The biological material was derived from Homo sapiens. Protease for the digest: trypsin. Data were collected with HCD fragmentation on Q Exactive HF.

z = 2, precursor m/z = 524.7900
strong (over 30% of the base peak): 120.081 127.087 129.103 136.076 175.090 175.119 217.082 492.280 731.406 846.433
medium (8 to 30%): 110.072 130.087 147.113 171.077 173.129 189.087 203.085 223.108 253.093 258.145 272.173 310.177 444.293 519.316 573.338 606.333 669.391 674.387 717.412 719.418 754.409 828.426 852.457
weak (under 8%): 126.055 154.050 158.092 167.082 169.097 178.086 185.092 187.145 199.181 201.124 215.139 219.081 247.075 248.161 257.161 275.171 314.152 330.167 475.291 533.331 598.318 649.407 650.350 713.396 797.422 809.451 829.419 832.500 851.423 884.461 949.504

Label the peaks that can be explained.
- y1 +K, 147.113
- y2 +Q, 275.171
- y4 +SL, 475.291
- y5 +M, 606.333
- y6 +L, 719.418
- y7 +I, 832.500
- b2 +SE, 217.082
- b3 +I, 330.167
- y1-H2O, 129.103
- y1-NH3, 130.087
- y2-H2O, 257.161
- y2-NH3, 258.145
- b8-H2O, 884.461
- a2, 189.087

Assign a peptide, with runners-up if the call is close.
SEILMSLQK (very strong)

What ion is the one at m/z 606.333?
The ion y5 gives the peak at m/z 606.333; it corresponds to the last 5 residues (MSLQK), charge 1+.

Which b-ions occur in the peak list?
b2 and b3.

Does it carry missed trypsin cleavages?
Zero.